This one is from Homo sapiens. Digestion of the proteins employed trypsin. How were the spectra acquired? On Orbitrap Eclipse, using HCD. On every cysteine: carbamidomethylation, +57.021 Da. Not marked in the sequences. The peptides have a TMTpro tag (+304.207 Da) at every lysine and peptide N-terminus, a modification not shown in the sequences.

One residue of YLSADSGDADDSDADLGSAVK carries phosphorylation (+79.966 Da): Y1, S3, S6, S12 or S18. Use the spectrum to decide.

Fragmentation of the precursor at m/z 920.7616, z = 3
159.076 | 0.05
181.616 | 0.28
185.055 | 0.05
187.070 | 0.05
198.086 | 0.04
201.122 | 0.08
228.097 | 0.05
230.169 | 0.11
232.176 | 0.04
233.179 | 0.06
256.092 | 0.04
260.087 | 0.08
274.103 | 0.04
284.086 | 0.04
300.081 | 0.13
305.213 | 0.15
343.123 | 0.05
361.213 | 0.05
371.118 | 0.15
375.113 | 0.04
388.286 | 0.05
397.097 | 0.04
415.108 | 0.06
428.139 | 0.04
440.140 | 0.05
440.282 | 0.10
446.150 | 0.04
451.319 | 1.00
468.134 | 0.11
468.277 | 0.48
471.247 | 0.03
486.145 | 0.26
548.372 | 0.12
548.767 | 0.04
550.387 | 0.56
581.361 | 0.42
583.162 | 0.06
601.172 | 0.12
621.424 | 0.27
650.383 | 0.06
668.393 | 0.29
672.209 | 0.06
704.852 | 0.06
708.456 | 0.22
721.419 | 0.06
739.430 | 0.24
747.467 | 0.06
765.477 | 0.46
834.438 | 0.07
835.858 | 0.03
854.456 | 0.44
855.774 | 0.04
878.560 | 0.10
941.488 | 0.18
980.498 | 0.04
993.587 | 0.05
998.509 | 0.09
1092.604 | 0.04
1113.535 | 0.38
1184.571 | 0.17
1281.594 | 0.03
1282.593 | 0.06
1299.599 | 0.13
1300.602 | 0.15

Assigned site S12: YLSADSGDADDS[+79.9663]DADLGSAVK. There is a fit between b6+ at 941.488, b8+ at 1113.535 and b9+ at 1184.571 and S12, and none between b6+ at 941.488, b8+ at 1113.535 and b9+ at 1184.571 and S6. Ion evidence (y4+ at 708.456, y5+ at 765.477 and y6+ at 878.560) fits S12, not S18. Ion evidence (b3+ at 668.393, b5+ at 854.456 and b8+ at 1113.535) fits S12, not S3.

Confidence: near certain
Peak labels:
159.076  int. SA
187.070  int. AD
201.122  int. LS
256.092  int. SAD-H2O
260.087  int. DSG
274.103  int. SAD
305.213  cleaved tag
375.113  int. DSGD
440.282  a1+
451.319  y1+
468.277  b1+
550.387  y2+
581.361  b2+
621.424  y3+
650.383  b3-H2O+
668.393  b3+
708.456  y4+
721.419  b4-H2O+
739.430  b4+
747.467  y5-H2O+
765.477  y5+
854.456  b5+
878.560  y6+
941.488  b6+
980.498  b7-H2O+
993.587  y7+
998.509  b7+
1113.535  b8+
1184.571  b9+
1281.594  b10-H2O+
1299.599  b10+
1300.602  b10+ isotope